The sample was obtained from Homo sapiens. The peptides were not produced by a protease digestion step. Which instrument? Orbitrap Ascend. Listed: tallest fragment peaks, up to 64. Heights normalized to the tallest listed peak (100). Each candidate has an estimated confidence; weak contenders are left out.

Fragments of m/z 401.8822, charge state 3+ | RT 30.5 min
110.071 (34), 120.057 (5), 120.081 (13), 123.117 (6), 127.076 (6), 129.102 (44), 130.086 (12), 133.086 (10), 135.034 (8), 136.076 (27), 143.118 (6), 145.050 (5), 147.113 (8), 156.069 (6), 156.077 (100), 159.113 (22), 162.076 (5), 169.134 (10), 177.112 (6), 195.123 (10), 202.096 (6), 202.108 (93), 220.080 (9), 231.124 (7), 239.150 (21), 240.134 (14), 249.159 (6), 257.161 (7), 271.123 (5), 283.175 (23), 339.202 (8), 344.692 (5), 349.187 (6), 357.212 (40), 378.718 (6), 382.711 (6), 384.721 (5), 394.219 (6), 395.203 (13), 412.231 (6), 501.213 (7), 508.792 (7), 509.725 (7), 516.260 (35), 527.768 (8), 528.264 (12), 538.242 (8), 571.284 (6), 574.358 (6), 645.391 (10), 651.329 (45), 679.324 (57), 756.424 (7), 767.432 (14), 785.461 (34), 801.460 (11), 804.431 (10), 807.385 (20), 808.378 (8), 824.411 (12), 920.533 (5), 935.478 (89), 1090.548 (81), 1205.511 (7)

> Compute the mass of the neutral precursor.
Subtract 1.00728 from the m/z and multiply the result by 3: 1202.625 Da.

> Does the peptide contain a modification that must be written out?
No modifications to list.

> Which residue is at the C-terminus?
Histidine, H.

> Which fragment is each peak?
156.077  y1
412.231  y3
344.692  y5^2
1090.548  y8
516.260  b4
679.324  b5
394.219  y3-H2O
395.203  y3-NH3
651.329  a5
110.071  Imm-H
136.076  Imm-Y

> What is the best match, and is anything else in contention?
IMRDYIQKH (near certain)

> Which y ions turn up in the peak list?
y1, y3, y5 and y8.

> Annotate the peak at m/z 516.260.
What appears at m/z 516.260 is b4, namely the first 4 residues (IMRD), charge 1+.

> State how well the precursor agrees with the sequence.
The theoretical m/z is 401.8816, which gives an error of +1.5 ppm.